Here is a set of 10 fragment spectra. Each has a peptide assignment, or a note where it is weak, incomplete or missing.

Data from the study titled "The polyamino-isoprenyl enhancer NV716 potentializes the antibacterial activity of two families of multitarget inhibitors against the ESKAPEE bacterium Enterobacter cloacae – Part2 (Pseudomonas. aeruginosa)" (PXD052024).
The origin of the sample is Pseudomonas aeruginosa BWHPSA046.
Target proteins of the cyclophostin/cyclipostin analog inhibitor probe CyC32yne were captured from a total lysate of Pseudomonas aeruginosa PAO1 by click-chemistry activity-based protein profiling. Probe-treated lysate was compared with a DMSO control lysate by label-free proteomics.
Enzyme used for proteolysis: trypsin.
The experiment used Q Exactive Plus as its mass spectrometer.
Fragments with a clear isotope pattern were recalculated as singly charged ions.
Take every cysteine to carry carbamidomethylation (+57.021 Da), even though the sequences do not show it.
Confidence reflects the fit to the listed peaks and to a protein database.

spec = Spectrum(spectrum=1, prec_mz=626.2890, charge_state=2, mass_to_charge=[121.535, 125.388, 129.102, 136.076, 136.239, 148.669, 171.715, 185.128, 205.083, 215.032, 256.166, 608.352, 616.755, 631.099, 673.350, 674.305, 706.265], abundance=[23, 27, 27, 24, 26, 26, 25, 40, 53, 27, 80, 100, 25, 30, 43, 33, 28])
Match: LAAVTSSGDASSDA
Confidence in the match: about even, 60%
Competing matches: another sequence or form (about even, 40%)
Identified fragments: 256.166 b3, 205.083 y2, 185.128 b2

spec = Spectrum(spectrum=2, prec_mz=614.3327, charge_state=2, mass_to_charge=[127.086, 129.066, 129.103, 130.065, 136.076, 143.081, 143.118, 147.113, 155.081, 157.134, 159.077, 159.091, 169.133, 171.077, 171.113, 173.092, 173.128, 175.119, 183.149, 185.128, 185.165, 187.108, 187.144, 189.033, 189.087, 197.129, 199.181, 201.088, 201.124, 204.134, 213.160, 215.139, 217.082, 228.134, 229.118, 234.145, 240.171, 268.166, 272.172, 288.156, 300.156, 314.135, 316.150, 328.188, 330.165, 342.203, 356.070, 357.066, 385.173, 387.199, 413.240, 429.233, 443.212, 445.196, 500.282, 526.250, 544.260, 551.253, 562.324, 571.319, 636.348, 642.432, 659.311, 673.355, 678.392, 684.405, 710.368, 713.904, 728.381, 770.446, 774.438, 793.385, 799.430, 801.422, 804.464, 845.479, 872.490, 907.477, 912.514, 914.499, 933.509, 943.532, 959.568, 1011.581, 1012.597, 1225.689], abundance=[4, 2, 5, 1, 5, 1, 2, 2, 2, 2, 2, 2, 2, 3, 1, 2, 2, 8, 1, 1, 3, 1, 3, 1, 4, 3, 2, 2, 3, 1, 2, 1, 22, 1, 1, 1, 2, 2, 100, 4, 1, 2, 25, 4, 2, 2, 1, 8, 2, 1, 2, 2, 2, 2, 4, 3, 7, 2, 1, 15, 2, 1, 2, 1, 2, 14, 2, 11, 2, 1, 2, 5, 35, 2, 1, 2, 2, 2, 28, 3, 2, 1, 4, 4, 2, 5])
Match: TDVLDLAIDPR
Confidence in the match: almost certain, 99%
Precursor mass error: +0.1 ppm
Intensity explained: 70%
Cleavages seen: 9 of 10
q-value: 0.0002
Stretches of unproven order: T1-D2
Identified fragments: 272.172 y2, 799.430 y7, 912.514 y8, 316.150 b3, 217.082 b2, 571.319 y5, 684.405 y6, 175.119 y1, 544.260 b5, 189.087 a2, 328.188 int(DVL), 1011.581 y9, 500.282 y4, 288.156 a3, 526.250 b5-H2O, 185.165 int(VL-CO), 201.124 int(LD-CO), 157.134 int(LA-CO), 443.212 int(DVLD), 213.160 int(VL), 429.233 b4, 413.240 int(LDLA), 710.368 b7-H2O, 728.381 b7, 342.203 int(LDL), 229.118 int(LD), 387.199 y3, 300.156 int(DLA), 185.128 int(LA)

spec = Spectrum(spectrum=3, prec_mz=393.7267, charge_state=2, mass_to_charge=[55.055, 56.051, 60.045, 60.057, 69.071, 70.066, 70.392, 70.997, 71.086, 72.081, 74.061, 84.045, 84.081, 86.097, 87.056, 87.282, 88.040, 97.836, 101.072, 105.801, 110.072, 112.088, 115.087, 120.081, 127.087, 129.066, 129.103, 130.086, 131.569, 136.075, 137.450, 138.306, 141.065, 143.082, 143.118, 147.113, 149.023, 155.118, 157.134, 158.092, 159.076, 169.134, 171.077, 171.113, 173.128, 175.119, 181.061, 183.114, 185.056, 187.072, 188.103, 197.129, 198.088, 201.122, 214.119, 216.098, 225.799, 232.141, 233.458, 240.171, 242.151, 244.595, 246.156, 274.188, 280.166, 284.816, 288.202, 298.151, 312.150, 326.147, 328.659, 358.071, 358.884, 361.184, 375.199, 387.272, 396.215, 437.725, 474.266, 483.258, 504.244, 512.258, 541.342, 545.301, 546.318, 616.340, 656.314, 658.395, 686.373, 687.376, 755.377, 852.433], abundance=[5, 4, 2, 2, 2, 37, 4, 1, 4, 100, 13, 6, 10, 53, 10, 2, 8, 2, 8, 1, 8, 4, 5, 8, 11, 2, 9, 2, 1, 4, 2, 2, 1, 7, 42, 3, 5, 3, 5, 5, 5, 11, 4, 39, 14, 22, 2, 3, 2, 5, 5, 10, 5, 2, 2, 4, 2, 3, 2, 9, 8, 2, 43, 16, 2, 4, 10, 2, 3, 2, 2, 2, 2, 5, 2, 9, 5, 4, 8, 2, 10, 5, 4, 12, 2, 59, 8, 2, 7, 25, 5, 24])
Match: VAAAIDAR
Confidence in the match: almost certain, 99%
Precursor mass error: -0.9 ppm
Intensity explained: 54%
Cleavages seen: 7 of 7
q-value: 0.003
Stretches of unproven order: none
Identified fragments: 72.081 imm. V, 616.340 y6, 86.097 imm. L/I, 246.156 y2, 143.118 a2, 171.113 b2, 687.376 y7, 175.119 y1, 545.301 y5, 474.266 y4, 242.151 b3, 88.040 imm. D, 143.082 int(AA), 115.087 int(AA-CO), 361.184 y3, 158.092 y1-NH3, 159.076 int(DA-CO), 187.072 int(DA), 112.088 imm. R-NH3, 214.119 int(AAA)

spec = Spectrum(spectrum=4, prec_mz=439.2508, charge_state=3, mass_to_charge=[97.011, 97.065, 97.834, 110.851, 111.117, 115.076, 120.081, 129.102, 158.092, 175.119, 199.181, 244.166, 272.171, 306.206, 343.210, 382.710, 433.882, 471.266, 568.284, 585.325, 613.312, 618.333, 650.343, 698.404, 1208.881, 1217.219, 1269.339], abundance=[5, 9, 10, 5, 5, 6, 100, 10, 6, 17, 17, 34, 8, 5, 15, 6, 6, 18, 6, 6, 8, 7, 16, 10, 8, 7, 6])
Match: LKLDDLFQAPR
Confidence in the match: almost certain, 99%
Precursor mass error: +0.7 ppm
Intensity explained: 53%
Cleavages seen: 6 of 10
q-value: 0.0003
Stretches of unproven order: L1-D5
Identified fragments: 120.081 imm. F, 471.266 y4, 175.119 y1, 343.210 y3, 698.404 b6, 272.171 y2, 618.333 y5, 585.325 b5, 158.092 y1-NH3

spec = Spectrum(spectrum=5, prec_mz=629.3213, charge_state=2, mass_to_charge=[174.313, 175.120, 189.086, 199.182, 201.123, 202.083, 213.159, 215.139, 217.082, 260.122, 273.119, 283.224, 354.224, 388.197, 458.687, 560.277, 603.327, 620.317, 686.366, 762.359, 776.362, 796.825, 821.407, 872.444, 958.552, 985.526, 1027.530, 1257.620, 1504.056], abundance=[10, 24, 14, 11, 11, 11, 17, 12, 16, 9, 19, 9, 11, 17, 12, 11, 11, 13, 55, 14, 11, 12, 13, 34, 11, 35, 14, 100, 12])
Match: NSALWPM(+15.99)GIPR
Confidence in the match: almost certain, 98%
Precursor mass error: -4.4 ppm
Intensity explained: 35%
Cleavages seen: 5 of 10
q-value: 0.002
Stretches of unproven order: N1-S2, P6-P10
Identified fragments: 686.366 y6, 985.526 y8, 872.444 y7, 175.120 y1, 273.119 b3, 620.317 precursor-H2O++, 202.083 b2

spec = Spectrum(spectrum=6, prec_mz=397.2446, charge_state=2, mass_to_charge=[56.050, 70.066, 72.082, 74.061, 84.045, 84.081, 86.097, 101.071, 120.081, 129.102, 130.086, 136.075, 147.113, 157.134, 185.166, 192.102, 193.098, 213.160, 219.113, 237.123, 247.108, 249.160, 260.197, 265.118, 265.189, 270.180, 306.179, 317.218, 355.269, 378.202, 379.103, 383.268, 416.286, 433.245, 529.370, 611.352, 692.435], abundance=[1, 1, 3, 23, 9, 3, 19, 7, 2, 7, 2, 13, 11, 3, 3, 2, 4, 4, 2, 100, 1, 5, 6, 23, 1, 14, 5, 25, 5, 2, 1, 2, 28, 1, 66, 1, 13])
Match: TYIVGLK
Confidence in the match: almost certain, 99%
Precursor mass error: +0.1 ppm
Intensity explained: 88%
Cleavages seen: 6 of 6
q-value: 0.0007
Stretches of unproven order: none
Identified fragments: 237.123 a2, 529.370 y5, 416.286 y4, 317.218 y3, 265.118 b2, 74.061 a1, 86.097 imm. L/I, 270.180 int(IVG), 136.075 imm. Y, 692.435 y6, 147.113 y1, 129.102 y1-H2O, 260.197 y2, 213.160 int(IV), 185.166 int(IV-CO), 72.082 imm. V, 84.081 imm. K-NH3, 383.268 int(IVGL), 130.086 y1-NH3, 378.202 b3, 433.245 int(YIVG), 247.108 b2-H2O, 265.189 y5++

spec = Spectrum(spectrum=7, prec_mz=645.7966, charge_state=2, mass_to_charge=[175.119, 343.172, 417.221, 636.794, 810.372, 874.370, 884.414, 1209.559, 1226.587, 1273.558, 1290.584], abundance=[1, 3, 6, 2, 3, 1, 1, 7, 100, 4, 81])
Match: RGEPM(+15.99)TADNQR
Confidence in the match: highly likely, 90%
Precursor mass error: +0.3 ppm
Intensity explained: 46%
Cleavages seen: 3 of 10
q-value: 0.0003
Stretches of unproven order: R1-E3, P4-D8, N9-Q10
Identified fragments: 1290.584 precursor, 417.221 y3, 810.372 b8-CH4SO, 343.172 b3, 636.794 precursor-H2O++, 175.119 y1, 874.370 b8

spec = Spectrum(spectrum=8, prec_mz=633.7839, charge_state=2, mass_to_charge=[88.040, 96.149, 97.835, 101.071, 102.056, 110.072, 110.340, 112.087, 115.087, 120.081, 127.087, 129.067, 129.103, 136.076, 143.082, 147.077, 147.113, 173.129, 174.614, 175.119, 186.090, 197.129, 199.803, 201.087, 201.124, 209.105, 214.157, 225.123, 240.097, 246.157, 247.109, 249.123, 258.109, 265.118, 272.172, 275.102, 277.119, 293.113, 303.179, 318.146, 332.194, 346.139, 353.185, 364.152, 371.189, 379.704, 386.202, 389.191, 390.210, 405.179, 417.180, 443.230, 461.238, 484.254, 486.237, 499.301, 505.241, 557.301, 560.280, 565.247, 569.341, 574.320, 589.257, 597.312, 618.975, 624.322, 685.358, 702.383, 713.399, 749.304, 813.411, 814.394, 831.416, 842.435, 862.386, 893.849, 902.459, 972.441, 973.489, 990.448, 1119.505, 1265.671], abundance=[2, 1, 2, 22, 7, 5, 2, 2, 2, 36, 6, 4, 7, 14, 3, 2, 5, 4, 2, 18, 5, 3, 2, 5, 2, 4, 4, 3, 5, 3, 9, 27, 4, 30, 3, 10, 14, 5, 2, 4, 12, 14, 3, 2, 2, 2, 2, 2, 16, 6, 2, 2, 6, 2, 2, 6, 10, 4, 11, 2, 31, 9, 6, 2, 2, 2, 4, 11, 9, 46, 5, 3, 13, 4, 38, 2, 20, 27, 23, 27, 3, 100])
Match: FEQLDEDSQR
Confidence in the match: almost certain, 99%
Precursor mass error: +0.7 ppm
Intensity explained: 39%
Cleavages seen: 8 of 9
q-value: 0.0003
Stretches of unproven order: D5-E6
Identified fragments: 749.304 y6, 862.386 y7, 120.081 imm. F, 972.441 y8-H2O, 249.123 a2, 990.448 y8, 101.071 imm. Q, 175.119 y1, 390.210 y3, 277.119 b2, 505.241 y4, 102.056 imm. E, 405.179 b3, 1119.505 y9, 112.087 imm. R-NH3, 303.179 y2, 88.040 imm. D

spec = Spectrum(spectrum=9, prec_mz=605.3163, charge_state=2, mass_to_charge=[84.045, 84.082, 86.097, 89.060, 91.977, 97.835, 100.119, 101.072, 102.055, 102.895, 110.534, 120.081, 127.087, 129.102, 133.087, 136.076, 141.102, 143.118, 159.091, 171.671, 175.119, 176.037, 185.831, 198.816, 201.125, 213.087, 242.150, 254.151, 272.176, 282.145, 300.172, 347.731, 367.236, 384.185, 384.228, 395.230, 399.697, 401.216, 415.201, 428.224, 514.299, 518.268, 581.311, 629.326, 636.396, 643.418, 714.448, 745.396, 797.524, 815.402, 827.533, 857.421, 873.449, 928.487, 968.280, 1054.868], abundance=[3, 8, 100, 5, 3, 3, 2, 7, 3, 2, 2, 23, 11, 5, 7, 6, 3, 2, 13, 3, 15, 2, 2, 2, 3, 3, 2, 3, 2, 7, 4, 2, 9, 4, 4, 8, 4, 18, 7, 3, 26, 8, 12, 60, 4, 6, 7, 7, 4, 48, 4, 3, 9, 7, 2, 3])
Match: (-17.03)-QAVLWDLPER
Confidence in the match: almost certain, 99%
Precursor mass error: -0.8 ppm
Intensity explained: 69%
Cleavages seen: 6 of 9
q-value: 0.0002
Stretches of unproven order: Q1-V3, P8-E9
Identified fragments: 86.097 imm. L/I, 629.326 y5, 815.402 y6, 514.299 y4, 401.216 y3, 175.119 y1, 159.091 imm. W, 581.311 b5, 367.236 a4, 395.230 b4, 101.072 imm. Q, 415.201 int(LWD), 282.145 b3, 928.487 y7, 399.697 y6-NH3++, 384.185 y3-NH3, 300.172 int(LW), 254.151 a3, 84.045 a1, 102.055 imm. E, 272.176 int(LW-CO)

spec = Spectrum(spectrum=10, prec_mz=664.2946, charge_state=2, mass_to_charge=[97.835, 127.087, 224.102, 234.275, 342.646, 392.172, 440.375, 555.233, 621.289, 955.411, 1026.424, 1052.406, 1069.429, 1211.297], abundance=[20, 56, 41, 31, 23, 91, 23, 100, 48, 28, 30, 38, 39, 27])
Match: EMVAFEWMER
Confidence in the match: about even, 60%
Competing matches: another sequence or form (about even, 40%)
Identified fragments: 621.289 y4